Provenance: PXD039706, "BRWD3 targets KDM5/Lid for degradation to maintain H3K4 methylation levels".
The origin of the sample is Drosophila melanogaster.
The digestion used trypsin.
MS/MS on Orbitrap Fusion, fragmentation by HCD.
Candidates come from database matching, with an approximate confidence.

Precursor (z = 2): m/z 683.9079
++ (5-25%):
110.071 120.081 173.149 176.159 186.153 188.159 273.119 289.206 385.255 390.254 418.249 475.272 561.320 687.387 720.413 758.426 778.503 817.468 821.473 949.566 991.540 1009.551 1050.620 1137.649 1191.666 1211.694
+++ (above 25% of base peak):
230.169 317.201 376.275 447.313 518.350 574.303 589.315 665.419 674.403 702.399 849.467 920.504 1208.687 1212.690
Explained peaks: 376.28 y1 +K[TMT6plex], 447.31 y2 +A, 518.35 y3 +A, 665.42 y4 +F, 778.50 y5 +I, 949.57 y7 +GN, 1050.62 y8 +T, 317.20 b1 +[TMT6plex]-S, 418.25 b2 +T, 475.27 b3 +G, 589.32 b4 +N, 702.40 b5 +I, 849.47 b6 +F, 920.50 b7 +A, 991.54 b8 +A, 289.21 a1, 390.25 a2, 561.32 a4, 674.40 a5, 821.47 a6, 273.12 int(TGN), 120.08 imm(F), 230.17 tag ion
Possible identities:
1) [TMT6plex]-STGNIFAAK[TMT6plex], 99%
PTMs: a TMT 6/10/11-plex tag on the N-terminus and a TMT 6/10/11-plex tag on K9
Elemental formula: C56[13C]8H105N13[15N]2O17
Mass error: -0.7 ppm
Matched intensity: 70%
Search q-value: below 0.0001
Measured neutral mass: 1365.801 Da
Order not shown by the fragments: none